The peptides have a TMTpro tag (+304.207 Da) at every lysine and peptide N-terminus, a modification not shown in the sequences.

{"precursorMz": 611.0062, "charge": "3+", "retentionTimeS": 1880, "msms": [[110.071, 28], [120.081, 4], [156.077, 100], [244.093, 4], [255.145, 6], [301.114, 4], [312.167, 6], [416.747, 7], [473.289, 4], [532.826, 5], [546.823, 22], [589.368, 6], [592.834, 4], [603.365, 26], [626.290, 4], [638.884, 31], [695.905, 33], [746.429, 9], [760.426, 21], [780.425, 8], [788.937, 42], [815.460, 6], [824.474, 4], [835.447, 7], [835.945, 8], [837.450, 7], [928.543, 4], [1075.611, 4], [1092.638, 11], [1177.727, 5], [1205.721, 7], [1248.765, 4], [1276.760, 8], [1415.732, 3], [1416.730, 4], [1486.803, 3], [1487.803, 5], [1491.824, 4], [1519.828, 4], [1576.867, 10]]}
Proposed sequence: LREEIFIANEGVH 99%
Modified residues: only the fixed ones
Calculated monoisotopic mass: 1829.9960 Da
Mass error: +0.4 ppm
Bond coverage: 9 of 12
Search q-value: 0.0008
Protein match: Large ribosomal subunit protein uL2B (RPL2B, P0CX46)
Protein positions: 71-83
Neutral mass: 1829.997 Da
Stretches of unproven order: L1-E4
Peak identities: 156.077 [y1]; 788.937 [b11^2]; 695.905 [b9^2]; 638.884 [b8^2]; 110.071 [imm H]; 603.365 [b7^2]; 546.823 [b6^2]; 760.426 [b10^2]; 1092.638 [b6]; 1576.867 [b11]; 1276.760 [b8]; 780.425 [b11-NH3^2]; 416.747 [b4^2]; 1205.721 [b7]; 815.460 [b4-NH3]; 255.145 [y2]; 312.167 [y3]; 1177.727 [a7]; 928.543 [b5-NH3]; 1248.765 [a8]; 244.093 [internal-NE]; 301.114 [internal-NEG]; 473.289 [b5^2]; 626.290 [y6]; 120.081 [imm F]; 1075.611 [b6-NH3]

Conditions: Sample source (organism): Saccharomyces cerevisiae. Protein digestion was performed with trypsin. Spectra were acquired by HCD fragmentation.